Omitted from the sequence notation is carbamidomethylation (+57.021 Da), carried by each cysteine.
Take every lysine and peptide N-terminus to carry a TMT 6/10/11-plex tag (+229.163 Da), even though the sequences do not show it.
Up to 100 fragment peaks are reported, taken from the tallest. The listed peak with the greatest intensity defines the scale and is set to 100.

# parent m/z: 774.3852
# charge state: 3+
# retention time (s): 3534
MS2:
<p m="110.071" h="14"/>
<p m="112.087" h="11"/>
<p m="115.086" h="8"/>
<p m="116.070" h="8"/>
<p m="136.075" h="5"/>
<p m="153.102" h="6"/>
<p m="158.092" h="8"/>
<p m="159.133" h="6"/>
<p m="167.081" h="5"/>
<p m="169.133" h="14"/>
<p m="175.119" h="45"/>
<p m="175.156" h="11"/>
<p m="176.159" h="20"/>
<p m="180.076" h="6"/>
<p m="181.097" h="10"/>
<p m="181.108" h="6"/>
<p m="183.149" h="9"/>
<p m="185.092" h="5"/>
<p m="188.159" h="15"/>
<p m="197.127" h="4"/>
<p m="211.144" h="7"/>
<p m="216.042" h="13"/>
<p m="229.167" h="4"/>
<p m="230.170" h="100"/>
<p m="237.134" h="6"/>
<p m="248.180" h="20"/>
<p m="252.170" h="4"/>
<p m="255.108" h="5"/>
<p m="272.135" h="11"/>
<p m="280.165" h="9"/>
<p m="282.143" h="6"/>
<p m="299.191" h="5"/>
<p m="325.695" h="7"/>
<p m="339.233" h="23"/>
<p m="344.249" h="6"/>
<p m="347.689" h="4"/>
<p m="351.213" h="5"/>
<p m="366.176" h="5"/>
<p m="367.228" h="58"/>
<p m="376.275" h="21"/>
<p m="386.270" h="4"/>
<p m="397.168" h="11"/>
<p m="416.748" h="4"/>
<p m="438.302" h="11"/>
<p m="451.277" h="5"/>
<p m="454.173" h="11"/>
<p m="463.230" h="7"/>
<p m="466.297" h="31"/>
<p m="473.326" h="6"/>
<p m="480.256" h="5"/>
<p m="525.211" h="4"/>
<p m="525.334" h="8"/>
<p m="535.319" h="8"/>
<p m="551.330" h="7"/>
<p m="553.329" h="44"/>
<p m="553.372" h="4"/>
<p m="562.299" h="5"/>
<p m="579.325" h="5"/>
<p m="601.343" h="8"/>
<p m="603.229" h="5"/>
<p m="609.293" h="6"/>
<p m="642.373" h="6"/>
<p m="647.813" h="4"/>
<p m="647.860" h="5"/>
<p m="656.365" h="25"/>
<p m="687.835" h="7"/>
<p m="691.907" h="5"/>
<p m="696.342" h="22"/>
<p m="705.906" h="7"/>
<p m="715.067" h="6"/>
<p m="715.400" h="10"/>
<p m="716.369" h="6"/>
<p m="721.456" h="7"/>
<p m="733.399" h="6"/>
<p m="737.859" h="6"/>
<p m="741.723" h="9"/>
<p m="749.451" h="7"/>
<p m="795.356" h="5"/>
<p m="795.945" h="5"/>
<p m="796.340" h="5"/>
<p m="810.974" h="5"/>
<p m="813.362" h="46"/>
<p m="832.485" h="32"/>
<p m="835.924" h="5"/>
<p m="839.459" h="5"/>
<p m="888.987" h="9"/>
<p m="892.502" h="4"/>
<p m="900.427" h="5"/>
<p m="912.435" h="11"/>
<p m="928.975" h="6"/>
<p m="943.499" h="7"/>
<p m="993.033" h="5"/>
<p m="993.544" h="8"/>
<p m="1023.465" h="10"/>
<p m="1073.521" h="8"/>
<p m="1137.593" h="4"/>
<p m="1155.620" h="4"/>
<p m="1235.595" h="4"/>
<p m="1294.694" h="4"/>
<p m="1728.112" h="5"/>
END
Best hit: HVSPVT[Phospho]PPREVPIY[Phospho]ANR
Chance of being right: 0.99
Monoisotopic mass: 2320.1333 Da; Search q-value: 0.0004; Protein: Disintegrin and metalloproteinase domain-containing protein 9 (ADAM9, Q13443); Protein's organism: Homo sapiens; Measured neutral mass: 2320.134 Da; Residues whose order the peaks leave open: P8-E10, P12-I13, Y14-N16
Annotated peaks:
110.07 → imm(H)
112.09 → imm(R-NH3)
136.08 → imm(Y)
158.09 → y1-NH3
167.08 → internal-SP-H2O
169.13 → internal-PV-CO
175.12 → y1
183.15 → internal-PI-CO
185.09 → internal-SP
197.13 → internal-PV
211.14 → internal-PI
216.04 → imm(Y(ph))
230.17 → intact tag
272.14 → y2-NH3
325.70 → b4++
339.23 → a1
351.21 → internal-PPR
367.23 → b1
416.75 → b6-H3PO4++
438.30 → a2
454.17 → internal-PIY[Phospho]
466.30 → b2
480.26 → internal-PPRE
525.21 → internal-PIY[Phospho]A
525.33 → a3
535.32 → b3-H2O
553.33 → b3
579.33 → internal-PPREV
603.23 → y4
647.81 → y10++
656.37 → b10-H3PO4++
687.84 → y11-NH3++
696.34 → y11++
705.91 → b11-H3PO4++
721.46 → a5
737.86 → y12-H3PO4++
741.72 → prec-H3PO4+++
749.45 → b5
796.34 → y6-NH3
810.97 → b13-H3PO4++
813.36 → y6
832.49 → b6-H3PO4
835.92 → y14-H3PO4++
912.44 → y7
928.98 → y16-H3PO4++
1023.47 → y8-H2O

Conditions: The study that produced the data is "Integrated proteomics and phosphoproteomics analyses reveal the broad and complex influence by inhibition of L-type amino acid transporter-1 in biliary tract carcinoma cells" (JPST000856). Sample: Homo sapiens. The sample: strain: KKU-213; material: biliary tract cancer cells; extract: IMAC phosphopeptide enrichment. The proteins had been digested by trypsin. The data come from Q Exactive.